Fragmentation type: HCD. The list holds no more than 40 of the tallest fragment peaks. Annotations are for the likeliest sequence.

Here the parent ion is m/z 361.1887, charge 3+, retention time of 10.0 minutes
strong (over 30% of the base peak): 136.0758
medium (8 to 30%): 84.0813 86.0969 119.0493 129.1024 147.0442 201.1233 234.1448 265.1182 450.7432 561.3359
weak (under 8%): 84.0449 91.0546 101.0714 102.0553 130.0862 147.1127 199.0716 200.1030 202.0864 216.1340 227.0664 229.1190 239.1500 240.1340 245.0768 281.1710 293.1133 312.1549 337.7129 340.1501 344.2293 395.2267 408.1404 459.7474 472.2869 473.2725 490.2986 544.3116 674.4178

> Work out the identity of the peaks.
y1 +K = 147.1127; y2 +S = 234.1448; y4 +QK = 490.2986; y5 +A = 561.3359; y5 2+ = 281.1710; y6 +I = 674.4178; y6 2+ = 337.7129; y7 2+ +D = 395.2267; y8 2+ +E = 459.7474; b2 +YE = 293.1133; b3 +D = 408.1404; y1-H2O = 129.1024; y1-NH3 = 130.0862; y2-H2O = 216.1340; y3-H2O = 344.2293; y4-H2O = 472.2869; y4-NH3 = 473.2725; y5-NH3 = 544.3116; y8-H2O 2+ = 450.7432; a2 = 265.1182; internal-AQ = 200.1030; internal-DI-CO = 201.1233; internal-ED-H2O = 227.0664; internal-DI = 229.1190; internal-ED = 245.0768; E-H2O immonium = 84.0449; K-NH3 immonium = 84.0813; L/I immonium = 86.0969; Q immonium = 101.0714; E immonium = 102.0553; Y immonium = 136.0758

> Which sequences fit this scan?
YEDIAQKSK
ID confidence: confident, 99%
Close rivals: none